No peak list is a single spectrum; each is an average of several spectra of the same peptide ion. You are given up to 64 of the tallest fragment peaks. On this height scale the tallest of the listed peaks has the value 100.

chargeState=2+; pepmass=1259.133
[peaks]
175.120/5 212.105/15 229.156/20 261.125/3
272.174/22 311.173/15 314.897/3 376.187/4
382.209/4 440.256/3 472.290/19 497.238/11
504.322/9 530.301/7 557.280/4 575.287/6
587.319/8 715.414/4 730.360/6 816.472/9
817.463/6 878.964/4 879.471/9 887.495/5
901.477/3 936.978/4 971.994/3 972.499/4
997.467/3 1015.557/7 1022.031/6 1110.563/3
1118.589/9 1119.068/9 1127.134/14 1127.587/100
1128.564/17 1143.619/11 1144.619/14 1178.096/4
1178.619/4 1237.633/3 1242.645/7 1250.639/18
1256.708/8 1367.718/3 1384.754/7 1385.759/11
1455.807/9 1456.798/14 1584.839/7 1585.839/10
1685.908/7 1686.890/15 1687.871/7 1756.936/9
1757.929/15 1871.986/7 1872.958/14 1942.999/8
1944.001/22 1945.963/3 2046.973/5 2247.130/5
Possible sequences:
- YTPNVADATEAQIQQATKDSIPR: 0.99
Modified residues: none
Formula: C107H173N31O39
Theoretical neutral mass: 2516.2507 Da
Intensity explained: 52%
Cleavages seen: 17 of 22
Taxon: Escherichia coli
Order not fixed by the main ion series: Y1-V5, S20-I21
Peak labels: 175.120 y1+; 272.174 y2+; 311.173 internal PNV; 382.209 internal PNVA; 472.290 y4+; 497.238 internal PNVAD; 557.280 b5-H2O+; 575.287 b5+; 587.319 y5+; 715.414 y6+; 816.472 y7+; 817.463 y7+ isotope; 878.964 y16++; 887.495 y8+; 971.994 y18++; 972.499 y18++ isotope; 1015.557 y9+; 1118.589 y21-NH3++; 1143.619 y10+; 1144.619 y10+ isotope; 1250.639 precursor-NH3++; 1256.708 y11+; 1367.718 y12-NH3+; 1384.754 y12+; 1385.759 y12+ isotope; 1455.807 y13+; 1456.798 y13+ isotope; 1584.839 y14+; 1585.839 y14+ isotope; 1685.908 y15+; 1686.890 y15+ isotope; 1687.871 y15+ 2nd isotope; 1756.936 y16+; 1757.929 y16+ isotope; 1871.986 y17+; 1942.999 y18+

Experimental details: Sample origin: Escherichia coli. The method of fragmentation was HCD.